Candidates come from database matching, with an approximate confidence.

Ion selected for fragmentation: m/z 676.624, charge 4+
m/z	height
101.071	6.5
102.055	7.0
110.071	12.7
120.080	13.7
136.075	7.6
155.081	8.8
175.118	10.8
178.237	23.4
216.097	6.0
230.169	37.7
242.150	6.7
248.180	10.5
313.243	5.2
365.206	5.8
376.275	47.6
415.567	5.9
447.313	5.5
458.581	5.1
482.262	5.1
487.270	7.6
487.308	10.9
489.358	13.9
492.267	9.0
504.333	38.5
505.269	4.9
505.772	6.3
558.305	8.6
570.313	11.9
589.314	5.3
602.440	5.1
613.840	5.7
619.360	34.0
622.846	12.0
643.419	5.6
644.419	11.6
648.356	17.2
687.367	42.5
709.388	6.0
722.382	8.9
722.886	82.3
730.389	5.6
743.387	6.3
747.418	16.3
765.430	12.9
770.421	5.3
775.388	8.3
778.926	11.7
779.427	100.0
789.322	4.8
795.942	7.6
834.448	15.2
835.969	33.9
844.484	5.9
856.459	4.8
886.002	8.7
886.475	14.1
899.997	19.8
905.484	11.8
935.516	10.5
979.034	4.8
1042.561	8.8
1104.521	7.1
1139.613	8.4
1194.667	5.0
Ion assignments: Q immonium (101.071) | E immonium (102.055) | int(SQ) (216.097) | tag ion (230.169) | int(LQ) (242.150) | y4-H2O++ (365.206) | y1 (376.275) | b2 (487.270) | y2-NH3 (487.308) | y2 (504.333) | b3 (558.305) | b7-H2O++ (613.840) | y3 (619.360) | b7++ (622.846) | b8++ (687.367) | b9++ (722.886) | y4 (747.418) | b10-H2O++ (770.421) | b10++ (779.427) | y5 (834.448) | b11++ (835.969) | b12++ (899.997) | y6 (905.484) | b13++ (935.516) | b14++ (979.034)
Top candidate: [TMT6plex]-QEAEEAK[TMT6plex]EALLQASQDQK[TMT6plex] 99%
Modifications: a TMT 6/10/11-plex tag on the N-terminus, a TMT 6/10/11-plex tag on K7 and a TMT 6/10/11-plex tag on K18; Molecular formula: C107[13C]12H198N27[15N]3O40; Theoretical neutral mass: 2702.4695 Da; Share of listed intensity explained: 63%; Cleavages seen: 13 of 17; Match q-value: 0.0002

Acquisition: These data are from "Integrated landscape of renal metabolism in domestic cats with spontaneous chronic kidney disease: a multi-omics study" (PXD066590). The sample was obtained from Felis catus. Recorded for this sample: material: kidney cortex. The sample was digested using trypsin. MS/MS acquired on Orbitrap Fusion Lumos.